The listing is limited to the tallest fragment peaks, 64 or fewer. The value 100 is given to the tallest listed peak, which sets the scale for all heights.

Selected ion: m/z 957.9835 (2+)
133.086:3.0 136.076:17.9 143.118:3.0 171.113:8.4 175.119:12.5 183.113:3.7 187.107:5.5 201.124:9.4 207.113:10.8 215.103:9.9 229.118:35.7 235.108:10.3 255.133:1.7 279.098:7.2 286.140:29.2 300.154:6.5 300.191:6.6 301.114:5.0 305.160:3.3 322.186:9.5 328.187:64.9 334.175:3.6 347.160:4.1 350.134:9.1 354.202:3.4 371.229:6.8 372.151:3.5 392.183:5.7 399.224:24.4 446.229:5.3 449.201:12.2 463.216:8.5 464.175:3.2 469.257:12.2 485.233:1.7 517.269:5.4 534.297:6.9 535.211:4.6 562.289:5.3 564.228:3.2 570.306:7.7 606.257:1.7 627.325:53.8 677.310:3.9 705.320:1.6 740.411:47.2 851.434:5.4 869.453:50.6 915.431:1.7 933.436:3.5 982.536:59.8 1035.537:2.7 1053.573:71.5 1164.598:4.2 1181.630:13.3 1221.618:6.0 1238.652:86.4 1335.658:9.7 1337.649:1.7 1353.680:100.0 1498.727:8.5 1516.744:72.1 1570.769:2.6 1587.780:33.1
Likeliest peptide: LDVAYDGQALELGTFFR
Assignment confidence: confident
Modified residues: none | Chemical formula: C88H131N21O27 | Precursor mass error: +0.1 ppm | Share of listed intensity explained: 94% | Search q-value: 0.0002 | Residues the ladder does not order: L1-D2
Matched peaks: 1353.680 (y12); 1238.652 (y11); 1516.744 (y13); 1053.573 (y9); 328.187 (b3); 982.536 (y8); 627.325 (y5); 869.453 (y7); 740.411 (y6); 229.118 (b2); 1587.780 (y14); 286.140 (DVA internal); 399.224 (b4); 136.076 (imm. Y); 1181.630 (y10); 175.119 (y1); 449.201 (DVAY internal); 469.257 (y3); 207.113 (AY-CO internal); 235.108 (AY internal); 215.103 (DV internal); 1335.658 (y12-H2O); 322.186 (y2); 201.124 (a2); 350.134 (AYD internal); 1498.727 (y13-H2O); 171.113 (VA internal); 570.306 (y4); 279.098 (YD internal); 534.297 (a5); 371.229 (a4); 300.191 (a3); 300.154 (ELG internal); 1221.618 (y11-NH3); 187.107 (DV-CO internal); 851.434 (y7-H2O); 562.289 (b5); 301.114 (DGQ internal); 1164.598 (y10-NH3); 677.310 (b6); 334.175 (VAY internal); 372.151 (DGQA internal); 933.436 (b9); 305.160 (y2-NH3); 464.175 (YDGQ internal); 143.118 (VA-CO internal)

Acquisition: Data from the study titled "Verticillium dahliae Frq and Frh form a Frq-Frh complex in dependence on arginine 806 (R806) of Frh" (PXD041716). The material is from Verticillium dahliae JR2. Protein digestion was performed with trypsin. The mass spectrometer used for acquisition was Q Exactive HF. Note that fragments of known charge are reported as if singly charged.